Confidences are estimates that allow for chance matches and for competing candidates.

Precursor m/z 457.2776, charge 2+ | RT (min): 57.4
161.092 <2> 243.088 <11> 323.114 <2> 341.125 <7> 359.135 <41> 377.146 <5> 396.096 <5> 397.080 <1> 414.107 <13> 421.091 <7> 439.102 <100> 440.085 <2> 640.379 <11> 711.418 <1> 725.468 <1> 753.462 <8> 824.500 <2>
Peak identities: y2+ = 161.092, b6+ = 640.379, b7+ = 753.462, b8+ = 824.500, a7+ = 725.468
Candidate: AARLVEIAA [65%]; else IGQKVNLAA [25%]
Different peptides fit this precursor.
Neutral mass: 912.541 Da

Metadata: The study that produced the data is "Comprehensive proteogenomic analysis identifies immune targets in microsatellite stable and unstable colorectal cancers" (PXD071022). Organism of origin: Homo sapiens. Experimental condition: material: primary tumor tissue (colon); clinical group: colorectal adenocarcinoma; extract: HLA class I peptides (W6/32 immunoprecipitation). Digestion enzyme: none used. The instrument used was Orbitrap Ascend.